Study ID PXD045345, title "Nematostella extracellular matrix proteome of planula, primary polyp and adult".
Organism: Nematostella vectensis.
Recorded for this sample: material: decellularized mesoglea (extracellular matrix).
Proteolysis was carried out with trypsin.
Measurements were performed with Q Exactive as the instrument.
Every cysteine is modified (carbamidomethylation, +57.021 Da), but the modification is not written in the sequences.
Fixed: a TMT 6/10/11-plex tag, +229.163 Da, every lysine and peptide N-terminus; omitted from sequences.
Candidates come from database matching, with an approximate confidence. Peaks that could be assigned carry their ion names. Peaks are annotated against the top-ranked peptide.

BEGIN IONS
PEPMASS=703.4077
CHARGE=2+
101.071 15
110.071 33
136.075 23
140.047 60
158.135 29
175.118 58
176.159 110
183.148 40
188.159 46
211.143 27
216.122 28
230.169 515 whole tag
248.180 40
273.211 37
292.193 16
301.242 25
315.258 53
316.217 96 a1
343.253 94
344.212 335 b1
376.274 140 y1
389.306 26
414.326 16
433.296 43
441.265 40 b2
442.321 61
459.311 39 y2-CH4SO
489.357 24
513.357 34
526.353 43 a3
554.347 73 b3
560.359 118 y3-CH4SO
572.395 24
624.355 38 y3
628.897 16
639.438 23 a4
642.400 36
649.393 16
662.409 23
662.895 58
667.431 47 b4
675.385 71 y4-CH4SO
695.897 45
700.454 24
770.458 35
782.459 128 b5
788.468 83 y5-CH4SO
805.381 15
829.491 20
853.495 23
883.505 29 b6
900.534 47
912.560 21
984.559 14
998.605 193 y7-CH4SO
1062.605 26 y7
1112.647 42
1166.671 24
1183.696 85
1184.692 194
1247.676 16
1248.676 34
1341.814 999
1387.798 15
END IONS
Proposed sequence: NPILDTM(ox)K, very strong
Modified residues: oxidation on M7; Formula: C56[13C]8H110N12[15N]2O18S; Calculated monoisotopic mass: 1404.8052 Da; Precursor mass error: -3.1 ppm; Share of listed intensity explained: 42%; Cleavages seen: 7 of 7; From protein: Uncharacterized protein (NEMVEDRAFT_v1g157977, A7RFN5); Location: 553-560; Organism: Nematostella vectensis; Measured neutral mass: 1404.801 Da; Order taken from the database: none